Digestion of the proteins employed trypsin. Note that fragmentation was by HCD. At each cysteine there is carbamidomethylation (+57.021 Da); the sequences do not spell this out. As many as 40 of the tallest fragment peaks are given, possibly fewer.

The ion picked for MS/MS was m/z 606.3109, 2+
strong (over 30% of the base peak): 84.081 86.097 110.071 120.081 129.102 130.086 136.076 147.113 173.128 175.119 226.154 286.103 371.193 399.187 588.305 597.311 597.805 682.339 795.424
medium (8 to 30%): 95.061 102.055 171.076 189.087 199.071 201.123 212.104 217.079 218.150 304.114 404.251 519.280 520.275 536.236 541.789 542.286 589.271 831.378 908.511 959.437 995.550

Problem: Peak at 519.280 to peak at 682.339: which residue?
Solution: The residue mass of tyrosine (Y) is 163.063, which matches the gap of 163.059.

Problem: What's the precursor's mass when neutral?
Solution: By the relation M = (m/z − 1.00728) × 2, M is 1210.607 Da.

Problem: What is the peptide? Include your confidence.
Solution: ESSLLYDKEK
How sure: very strong

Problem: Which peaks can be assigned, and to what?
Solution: y1 = 147.113; y3 = 404.251; y4 = 519.280; y5 = 682.339; y6 = 795.424; y7 = 908.511; y8 = 995.550; y9(2+) = 541.789; b2 = 217.079; b3 = 304.114; y1-18 = 129.102; y1-17 = 130.086; b2-18 = 199.071; b3-18 = 286.103; b4-18 = 399.187; a1 = 102.055; a2 = 189.087; prec-18(2+) = 597.311; prec-17(2+) = 597.805; int. SL-28 = 173.128; int. SL = 201.123; int. LYDK = 520.275; int. YDKE = 536.236; immonium K-17 = 84.081; immonium L/I = 86.097; immonium Y = 136.076